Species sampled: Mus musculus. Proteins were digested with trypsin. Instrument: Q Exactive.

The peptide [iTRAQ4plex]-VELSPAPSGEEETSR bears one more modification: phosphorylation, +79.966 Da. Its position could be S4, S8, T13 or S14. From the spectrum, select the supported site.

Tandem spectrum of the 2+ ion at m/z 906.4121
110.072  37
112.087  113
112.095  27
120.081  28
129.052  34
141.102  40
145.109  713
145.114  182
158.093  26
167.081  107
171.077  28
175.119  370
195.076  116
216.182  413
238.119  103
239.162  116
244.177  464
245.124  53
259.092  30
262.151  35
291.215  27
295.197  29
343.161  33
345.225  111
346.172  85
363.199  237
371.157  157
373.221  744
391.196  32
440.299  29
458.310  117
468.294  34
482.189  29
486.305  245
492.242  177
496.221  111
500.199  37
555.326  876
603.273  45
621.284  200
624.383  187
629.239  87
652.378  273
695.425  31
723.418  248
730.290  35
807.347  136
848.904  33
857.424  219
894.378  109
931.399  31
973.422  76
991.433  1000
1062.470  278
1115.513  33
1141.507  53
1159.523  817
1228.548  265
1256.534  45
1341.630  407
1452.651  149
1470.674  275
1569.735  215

y9 at 991.433, y10 at 1062.470 and y11 at 1159.523 will fit S4 but will not fit S8. Compatible with y9 at 991.433, y10 at 1062.470 and y11 at 1159.523: S4. Not compatible: T13. Evidence: y9 at 991.433, y10 at 1062.470 and y11 at 1159.523. Fits S4. Does not fit S14. The site is S4, and the peptide is written [iTRAQ4plex]-VELS[Phospho]PAPSGEEETSR.

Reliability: confident, 99%
Peaks accounted for: 175.119 y1, 262.151 y2, 363.199 y3, 492.242 y4, 621.284 y5, 807.347 y7, 894.378 y8, 991.433 y9, 496.221 y9^2, 1062.470 y10, 1159.523 y11, 244.177 b1, 373.221 b2, 486.305 b3, 158.093 y1-17, 245.124 y2-17, 346.172 y3-17, 603.273 y5-18, 973.422 y9-18, 1141.507 y11-18, 1228.548 y12-98, 1341.630 y13-98, 1470.674 y14-98, 468.294 b3-18, 555.326 b4-98, 652.378 b5-98, 723.418 b6-98, 216.182 a1, 345.225 a2, 458.310 a3, 857.424 parent-98^2, 259.092 int(EE), 371.157 int(PSGE), 500.199 int(PSGEE), 629.239 int(PSGEEE), 112.087 imm R-17, 145.109 intact tag